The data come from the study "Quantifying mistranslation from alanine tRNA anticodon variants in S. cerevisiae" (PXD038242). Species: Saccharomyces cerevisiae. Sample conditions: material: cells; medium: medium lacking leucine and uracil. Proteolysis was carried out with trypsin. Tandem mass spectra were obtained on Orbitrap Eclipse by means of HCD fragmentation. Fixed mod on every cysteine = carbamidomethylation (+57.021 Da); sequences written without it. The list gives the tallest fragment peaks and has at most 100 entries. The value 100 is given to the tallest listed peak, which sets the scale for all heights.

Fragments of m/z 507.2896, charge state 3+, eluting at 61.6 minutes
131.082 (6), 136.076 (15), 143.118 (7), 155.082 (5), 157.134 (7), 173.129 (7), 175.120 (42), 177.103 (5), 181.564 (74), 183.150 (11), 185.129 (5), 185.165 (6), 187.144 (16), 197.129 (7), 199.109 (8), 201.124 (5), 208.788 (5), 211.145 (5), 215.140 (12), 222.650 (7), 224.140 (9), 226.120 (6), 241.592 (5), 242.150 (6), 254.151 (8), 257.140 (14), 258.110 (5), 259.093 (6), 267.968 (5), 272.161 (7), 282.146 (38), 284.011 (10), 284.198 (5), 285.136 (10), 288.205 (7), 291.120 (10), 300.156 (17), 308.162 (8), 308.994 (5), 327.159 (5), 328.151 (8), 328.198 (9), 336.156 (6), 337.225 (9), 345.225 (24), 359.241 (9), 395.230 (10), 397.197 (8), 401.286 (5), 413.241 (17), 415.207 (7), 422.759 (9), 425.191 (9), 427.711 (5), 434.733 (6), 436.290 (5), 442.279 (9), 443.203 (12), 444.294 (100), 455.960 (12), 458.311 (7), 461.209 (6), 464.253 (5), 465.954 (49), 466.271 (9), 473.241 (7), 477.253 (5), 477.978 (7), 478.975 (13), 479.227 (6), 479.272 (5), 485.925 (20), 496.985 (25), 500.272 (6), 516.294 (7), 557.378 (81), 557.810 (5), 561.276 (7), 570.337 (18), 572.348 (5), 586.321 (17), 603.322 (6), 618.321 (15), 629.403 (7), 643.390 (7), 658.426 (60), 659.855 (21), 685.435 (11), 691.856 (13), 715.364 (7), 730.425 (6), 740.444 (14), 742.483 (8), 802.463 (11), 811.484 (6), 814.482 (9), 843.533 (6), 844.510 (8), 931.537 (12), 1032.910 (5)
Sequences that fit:
* EK[Acetyl]LSASGFTLVK[Acetyl]R (90%)
Formula: C68H114N18O21
Cleavages seen: 9 of 12
Protein: Oxysterol-binding protein homolog 3 (OSH3, P38713)
Protein's organism: Saccharomyces cerevisiae
Measured neutral mass: 1518.847 Da
Order not fixed by the main ion series: E1-K2, A5-G7
Fragment matches: 143.118: imm K(ac); 175.120: y(1); 222.650: y(3)²⁺; 272.161: a(2); 282.146: b(2)-H2O; 300.156: b(2); 328.198: y(2)-NH3; 345.225: y(2); 395.230: b(3)-H2O; 413.241: b(3); 422.759: y(7)-H2O²⁺; 444.294: y(3); 466.271: y(8)-H2O²⁺; 473.241: b(9)-H2O²⁺; 500.272: b(4); 557.378: y(4); 658.426: y(5); 715.364: b(7); 844.510: y(7)-H2O; 931.537: y(8)-H2O